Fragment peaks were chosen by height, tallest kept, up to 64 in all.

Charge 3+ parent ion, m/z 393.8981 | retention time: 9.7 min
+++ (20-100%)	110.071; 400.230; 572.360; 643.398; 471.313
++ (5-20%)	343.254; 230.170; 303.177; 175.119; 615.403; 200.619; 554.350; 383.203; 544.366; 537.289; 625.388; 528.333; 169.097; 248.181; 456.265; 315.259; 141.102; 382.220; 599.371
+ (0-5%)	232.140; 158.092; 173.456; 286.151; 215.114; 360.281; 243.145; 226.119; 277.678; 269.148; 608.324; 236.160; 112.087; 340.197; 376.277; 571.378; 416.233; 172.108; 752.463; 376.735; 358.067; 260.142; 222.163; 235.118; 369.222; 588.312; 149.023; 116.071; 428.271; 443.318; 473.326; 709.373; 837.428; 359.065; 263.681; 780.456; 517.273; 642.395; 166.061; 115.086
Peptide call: (+229.16)-IQTAHPAGR (prob. 0.99)
Molecular formula: C48[13C]4H87N16[15N]O14 | Monoisotopic mass: 1178.6723 Da | Share of listed intensity explained: 84% | Protein's organism: Homo sapiens | Neutral mass: 1178.672 Da | Order taken from the database: none
Marked peaks: 110.07 -> imm H; 400.23 -> y4; 572.36 -> b3; 643.40 -> b4; 471.31 -> b2; 343.25 -> b1; 230.17 -> tag ion; 303.18 -> y3; 175.12 -> y1; 615.40 -> a4; 200.62 -> y4 2+; 554.35 -> b3-H2O; 383.20 -> y4-NH3; 544.37 -> a3; 537.29 -> y5; 625.39 -> b4-H2O; 169.10 -> int PA; 315.26 -> a1; 141.10 -> int PA-CO; 382.22 -> b5-NH3 2+; 232.14 -> y2; 158.09 -> y1-NH3; 286.15 -> y3-NH3; 215.11 -> y2-NH3; 226.12 -> int PAG; 269.15 -> y5 2+; 608.32 -> y6; 112.09 -> imm R-NH3; 752.46 -> a5; 235.12 -> int HP; 443.32 -> a2; 709.37 -> y7; 837.43 -> y8; 780.46 -> b5

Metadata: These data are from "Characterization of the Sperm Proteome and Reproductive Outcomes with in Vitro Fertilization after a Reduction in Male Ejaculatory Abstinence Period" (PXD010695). Species of origin: Homo sapiens. Experimental condition: material: sperm from semen; clinical group: normal. The digestion used trypsin. Run on Orbitrap Fusion, fragmented with HCD.